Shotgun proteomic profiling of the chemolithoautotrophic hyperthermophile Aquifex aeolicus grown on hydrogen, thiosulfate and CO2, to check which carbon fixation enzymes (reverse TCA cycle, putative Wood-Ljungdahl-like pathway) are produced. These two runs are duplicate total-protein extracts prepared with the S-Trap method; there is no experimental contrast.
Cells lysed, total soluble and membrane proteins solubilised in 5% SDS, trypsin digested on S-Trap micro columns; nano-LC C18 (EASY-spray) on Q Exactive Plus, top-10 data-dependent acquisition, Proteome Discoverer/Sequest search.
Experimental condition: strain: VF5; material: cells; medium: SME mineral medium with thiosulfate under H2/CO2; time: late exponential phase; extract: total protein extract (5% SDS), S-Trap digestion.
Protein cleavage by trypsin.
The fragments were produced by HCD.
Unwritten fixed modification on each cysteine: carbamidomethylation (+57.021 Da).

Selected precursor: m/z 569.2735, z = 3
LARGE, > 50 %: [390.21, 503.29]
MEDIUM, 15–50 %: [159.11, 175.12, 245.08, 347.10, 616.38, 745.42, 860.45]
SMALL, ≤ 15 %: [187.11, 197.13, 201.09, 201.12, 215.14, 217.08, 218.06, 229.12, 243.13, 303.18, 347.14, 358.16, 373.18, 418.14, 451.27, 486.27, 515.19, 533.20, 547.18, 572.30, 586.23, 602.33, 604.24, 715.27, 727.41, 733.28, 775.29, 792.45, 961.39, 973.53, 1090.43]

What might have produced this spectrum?
SVCGEAELDELLSQR
Est. probability: 99%
Close rivals: -

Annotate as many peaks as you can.
| m/z | ion |
|---|---|
| 175.12 | y1 +R |
| 303.18 | y2 +Q |
| 390.21 | y3 +S |
| 503.29 | y4 +L |
| 616.38 | y5 +L |
| 745.42 | y6 +E |
| 860.45 | y7 +D |
| 973.53 | y8 +L |
| 187.11 | b2 +SV |
| 347.14 | b3 +C |
| 533.20 | b5 +GE |
| 604.24 | b6 +A |
| 733.28 | b7 +E |
| 961.39 | b9 +LD |
| 1090.43 | b10 +E |
| 373.18 | y3-NH3 |
| 486.27 | y4-NH3 |
| 727.41 | y6-H2O |
| 515.19 | b5-H2O |
| 586.23 | b6-H2O |
| 715.27 | b7-H2O |
| 159.11 | a2 |
| 201.09 | internal-EA |
| 201.12 | internal-LS |
| 215.14 | internal-EL-CO |
| 217.08 | internal-DE-CO |
| 218.06 | internal-CG |
| 229.12 | internal-LD |
| 243.13 | internal-EL |
| 245.08 | internal-DE |
| 347.10 | internal-CGE |
| 358.16 | internal-ELD |
| 418.14 | internal-CGEA |

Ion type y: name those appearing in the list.
y1, y2, y3, y4, y5, y6, y7 and y8.